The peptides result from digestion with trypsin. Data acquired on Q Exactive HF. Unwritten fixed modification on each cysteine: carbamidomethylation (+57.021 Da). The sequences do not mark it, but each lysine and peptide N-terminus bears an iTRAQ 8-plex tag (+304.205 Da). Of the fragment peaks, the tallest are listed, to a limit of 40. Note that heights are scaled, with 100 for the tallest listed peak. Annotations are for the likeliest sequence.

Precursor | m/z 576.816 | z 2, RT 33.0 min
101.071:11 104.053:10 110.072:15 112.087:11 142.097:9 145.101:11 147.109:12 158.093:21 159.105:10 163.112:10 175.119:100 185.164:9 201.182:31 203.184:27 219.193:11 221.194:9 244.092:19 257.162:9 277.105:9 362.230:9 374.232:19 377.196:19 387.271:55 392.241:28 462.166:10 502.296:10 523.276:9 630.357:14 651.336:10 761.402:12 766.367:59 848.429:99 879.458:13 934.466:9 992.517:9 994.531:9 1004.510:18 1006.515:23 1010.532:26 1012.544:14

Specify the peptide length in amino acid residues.
Residues: 7.

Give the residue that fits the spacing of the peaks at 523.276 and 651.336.
The observed gap, 128.060, agrees with the residue mass of glutamine (Q), 128.059.

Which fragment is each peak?
m/z 175.119: y1 +R
m/z 387.271: y3 +LV
m/z 502.296: y4 +D
m/z 630.357: y5 +Q
m/z 761.402: y6 +M
m/z 392.241: b1 +S
m/z 523.276: b2 +M
m/z 651.336: b3 +Q
m/z 766.367: b4 +D
m/z 879.458: b5 +L
m/z 158.093: y1-NH3
m/z 257.162: y2-NH3
m/z 244.092: internal-QD
m/z 101.071: Imm-Q
m/z 104.053: Imm-M
m/z 112.087: Imm-R-NH3

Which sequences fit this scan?
SMQDLVR
Conf.: high
Competing matches: nothing close

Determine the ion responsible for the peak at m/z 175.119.
What appears at m/z 175.119 is y1, namely the last residue (R), charge 1+.